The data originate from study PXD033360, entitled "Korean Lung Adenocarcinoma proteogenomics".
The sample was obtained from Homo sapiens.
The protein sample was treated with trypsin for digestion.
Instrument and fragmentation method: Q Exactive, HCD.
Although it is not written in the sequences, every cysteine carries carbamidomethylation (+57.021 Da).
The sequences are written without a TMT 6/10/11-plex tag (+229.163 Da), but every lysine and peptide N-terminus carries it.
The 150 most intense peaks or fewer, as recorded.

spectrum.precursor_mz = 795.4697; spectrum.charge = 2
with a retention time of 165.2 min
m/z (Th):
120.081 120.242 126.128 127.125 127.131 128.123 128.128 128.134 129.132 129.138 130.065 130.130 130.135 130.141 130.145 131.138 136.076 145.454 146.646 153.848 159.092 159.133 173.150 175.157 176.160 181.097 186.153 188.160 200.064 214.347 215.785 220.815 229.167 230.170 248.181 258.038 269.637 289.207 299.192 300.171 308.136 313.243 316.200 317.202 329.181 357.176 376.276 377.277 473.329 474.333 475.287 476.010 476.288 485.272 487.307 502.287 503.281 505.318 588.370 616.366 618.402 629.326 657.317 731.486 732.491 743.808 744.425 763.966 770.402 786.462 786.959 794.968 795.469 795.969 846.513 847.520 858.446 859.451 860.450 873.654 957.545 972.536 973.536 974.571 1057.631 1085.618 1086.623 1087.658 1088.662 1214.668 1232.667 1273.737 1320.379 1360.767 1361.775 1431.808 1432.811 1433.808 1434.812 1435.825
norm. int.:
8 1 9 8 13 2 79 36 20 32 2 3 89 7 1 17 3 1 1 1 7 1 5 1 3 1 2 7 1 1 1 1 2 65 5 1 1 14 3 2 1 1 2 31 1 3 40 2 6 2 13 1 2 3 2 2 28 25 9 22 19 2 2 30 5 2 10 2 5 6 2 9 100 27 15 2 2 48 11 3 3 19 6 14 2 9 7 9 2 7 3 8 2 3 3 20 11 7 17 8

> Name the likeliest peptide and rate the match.
* SWLQDLIEK | 99%

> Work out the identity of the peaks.
y1 = 376.276, y2 = 505.318, y3 = 618.402, y4 = 731.486, y5 = 846.513, y6 = 974.571, y7 = 1087.658, y8 = 1273.737, b1 = 317.202, b2 = 503.281, b3 = 616.366, b4 = 744.425, b5 = 859.451, b6 = 972.536, b7 = 1085.618, b8 = 1214.668, y2-H2O = 487.307, y6-NH3 = 957.545, b2-H2O = 485.272, a1 = 289.207, a2 = 475.287, a3 = 588.370, a7 = 1057.631, precursor-H2O²⁺ = 786.462, precursor²⁺ = 795.469, int(WL) = 300.171, int(LQD) = 357.176, immonium W = 159.092, intact tag = 230.170, tag reporter = 126.128, tag reporter = 127.125, tag reporter = 127.131, tag reporter = 128.123, tag reporter = 128.128, tag reporter = 128.134, tag reporter = 129.132, tag reporter = 129.138, tag reporter = 130.130, tag reporter = 130.135, tag reporter = 130.141, tag reporter = 130.145, tag reporter = 131.138, y1 isotope = 377.277, a2 isotope = 476.288, y4 isotope = 732.491, precursor-H2O²⁺ isotope = 786.959, precursor²⁺ isotope = 795.969, y5 isotope = 847.520, b5 isotope = 860.450, b6 isotope = 973.536, b7 isotope = 1086.623, y7 isotope = 1088.662